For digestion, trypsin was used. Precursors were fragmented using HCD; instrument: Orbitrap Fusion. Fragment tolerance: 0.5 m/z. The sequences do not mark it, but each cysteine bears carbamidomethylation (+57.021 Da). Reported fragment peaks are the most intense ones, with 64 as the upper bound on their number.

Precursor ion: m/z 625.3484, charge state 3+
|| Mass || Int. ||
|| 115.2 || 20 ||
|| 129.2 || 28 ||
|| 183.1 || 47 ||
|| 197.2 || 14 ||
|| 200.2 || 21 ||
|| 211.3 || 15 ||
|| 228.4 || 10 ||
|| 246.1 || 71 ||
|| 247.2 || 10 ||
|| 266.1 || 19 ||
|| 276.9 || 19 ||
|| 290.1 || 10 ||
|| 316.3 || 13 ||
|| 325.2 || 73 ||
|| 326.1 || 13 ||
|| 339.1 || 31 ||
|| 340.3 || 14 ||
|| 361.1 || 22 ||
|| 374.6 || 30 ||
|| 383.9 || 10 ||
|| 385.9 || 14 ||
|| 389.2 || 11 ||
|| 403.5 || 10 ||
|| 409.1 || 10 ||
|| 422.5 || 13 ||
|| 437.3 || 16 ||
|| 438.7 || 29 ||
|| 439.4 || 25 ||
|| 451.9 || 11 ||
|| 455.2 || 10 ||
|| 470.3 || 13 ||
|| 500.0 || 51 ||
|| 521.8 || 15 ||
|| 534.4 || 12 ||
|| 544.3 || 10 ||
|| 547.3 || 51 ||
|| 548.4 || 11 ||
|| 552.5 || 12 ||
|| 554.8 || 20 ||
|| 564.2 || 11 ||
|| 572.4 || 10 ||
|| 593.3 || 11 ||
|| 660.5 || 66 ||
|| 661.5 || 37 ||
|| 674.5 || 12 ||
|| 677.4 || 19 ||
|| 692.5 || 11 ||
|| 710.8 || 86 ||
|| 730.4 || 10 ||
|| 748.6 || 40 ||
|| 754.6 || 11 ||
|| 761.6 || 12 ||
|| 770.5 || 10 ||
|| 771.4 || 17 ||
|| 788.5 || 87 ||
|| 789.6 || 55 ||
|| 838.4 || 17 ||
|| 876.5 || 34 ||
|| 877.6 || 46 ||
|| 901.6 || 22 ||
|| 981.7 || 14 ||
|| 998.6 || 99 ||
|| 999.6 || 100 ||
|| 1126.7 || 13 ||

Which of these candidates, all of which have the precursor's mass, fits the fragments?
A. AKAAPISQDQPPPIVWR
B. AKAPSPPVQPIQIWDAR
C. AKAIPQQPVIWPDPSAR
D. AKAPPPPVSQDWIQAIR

B, i.e. AKAPSPPVQPIQIWDAR. Ion matches (b and y): 10 for A, 23 for B, 6 for C and 4 for D.

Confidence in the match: 99%
Fragment matches: b2-NH3 at 183.1 | b2 at 200.2 | b5++ at 228.4 | y2 at 246.1 | b6++ at 276.9 | b7++ at 325.2 | y3 at 361.1 | b8++ at 374.6 | b5-H2O at 437.3 | b9++ at 438.7 | b5 at 455.2 | y8++ at 500.0 | b6-H2O at 534.4 | y4 at 547.3 | y4 13C at 548.4 | b6 at 552.5 | y9++ at 564.2 | y5 at 660.5 | y5 13C at 661.5 | y12++ at 710.8 | b8-H2O at 730.4 | b8 at 748.6 | y6-H2O at 770.5 | y6-NH3 at 771.4 | y6 at 788.5 | y6 13C at 789.6 | b9 at 876.5 | y7 at 901.6 | y8 at 998.6 | y9 at 1126.7